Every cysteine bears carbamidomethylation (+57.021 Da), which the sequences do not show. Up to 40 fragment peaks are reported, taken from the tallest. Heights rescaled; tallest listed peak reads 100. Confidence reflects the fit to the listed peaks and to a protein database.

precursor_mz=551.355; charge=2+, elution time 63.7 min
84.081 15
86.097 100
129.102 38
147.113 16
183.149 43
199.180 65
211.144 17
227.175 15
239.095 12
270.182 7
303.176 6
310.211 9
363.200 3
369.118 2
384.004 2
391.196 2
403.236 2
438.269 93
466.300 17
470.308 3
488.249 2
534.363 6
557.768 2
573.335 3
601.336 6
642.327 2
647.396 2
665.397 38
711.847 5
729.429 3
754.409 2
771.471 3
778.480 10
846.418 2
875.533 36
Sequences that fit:
1. LIPIGYGIKK, 90%
Formula: C54H92N12O12; Bond coverage: 4 of 9; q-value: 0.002; Observed mass: 1100.695 Da; Order not fixed by the main ion series: G5-K9
Interpreted peaks: 147.113 [y1] | 665.397 [y6] | 778.480 [y7] | 875.533 [y8] | 438.269 [y8++] | 227.175 [b2] | 129.102 [y1-H2O] | 199.180 [a2] | 183.149 [int. IP-CO] | 211.144 [int. IP] | 391.196 [int. IGYG] | 488.249 [int. PIGYG] | 601.336 [int. PIGYGI] | 84.081 [imm. K-NH3] | 86.097 [imm. L/I]

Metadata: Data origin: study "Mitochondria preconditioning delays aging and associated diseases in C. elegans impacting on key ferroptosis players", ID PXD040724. Derived from Caenorhabditis elegans. The sample: material: whole worms; extract: tryptic digest of worm lysate. The protease used was trypsin. MS used: Q Exactive.